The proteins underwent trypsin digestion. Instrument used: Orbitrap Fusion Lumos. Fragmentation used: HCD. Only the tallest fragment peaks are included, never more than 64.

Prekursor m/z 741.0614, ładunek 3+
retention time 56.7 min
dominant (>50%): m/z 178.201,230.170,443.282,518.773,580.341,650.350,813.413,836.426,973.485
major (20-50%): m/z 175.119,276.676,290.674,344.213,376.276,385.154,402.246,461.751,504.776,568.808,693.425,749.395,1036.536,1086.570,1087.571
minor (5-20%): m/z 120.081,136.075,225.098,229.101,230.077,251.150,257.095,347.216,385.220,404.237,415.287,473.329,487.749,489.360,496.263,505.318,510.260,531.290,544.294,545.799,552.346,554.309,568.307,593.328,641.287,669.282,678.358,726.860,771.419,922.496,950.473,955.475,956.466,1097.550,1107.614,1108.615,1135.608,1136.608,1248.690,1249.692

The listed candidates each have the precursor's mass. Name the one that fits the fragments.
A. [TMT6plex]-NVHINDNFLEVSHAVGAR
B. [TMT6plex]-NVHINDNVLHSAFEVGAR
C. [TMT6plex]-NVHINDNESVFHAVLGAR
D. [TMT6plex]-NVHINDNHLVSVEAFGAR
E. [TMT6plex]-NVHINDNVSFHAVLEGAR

Option B: [TMT6plex]-NVHINDNVLHSAFEVGAR. Matched b and y ions per candidate: 15 for A, 24 for B, 14 for C, 16 for D and 17 for E.

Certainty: confident, 99%
Assigned peaks: 836.426 [y8] | 580.341 [b3] | 973.485 [y9] | 443.282 [b2] | 230.170 [cleaved tag] | 518.773 [b7^2] | 650.350 [y12^2] | 1087.571 [y10 iso1] | 461.751 [b6^2] | 749.395 [y7] | 290.674 [b3^2] | 1086.570 [y10] | 693.425 [b4] | 402.246 [y4] | 344.213 [b1] | 175.119 [y1] | 568.808 [b8^2 iso1] | 1036.536 [b7] | 415.287 [a2] | 678.358 [y6] | 552.346 [a3] | 1136.608 [b8 iso1] | 922.496 [b6] | 120.081 [immonium F] | 568.307 [b8^2] | 1135.608 [b8] | 251.150 [internal HI] | 510.260 [b7-NH3^2] | 404.237 [b5^2] | 225.098 [internal HS] | 1249.692 [b9 iso1] | 1248.690 [b9] | 230.077 [internal ND] | 593.328 [y11^2] | 531.290 [y5] | 956.466 [y9-NH3] | 955.475 [y9-H2O] | 1108.615 [a8 iso1] | 385.220 [y4-NH3] | 1107.614 [a8] | 347.216 [b4^2]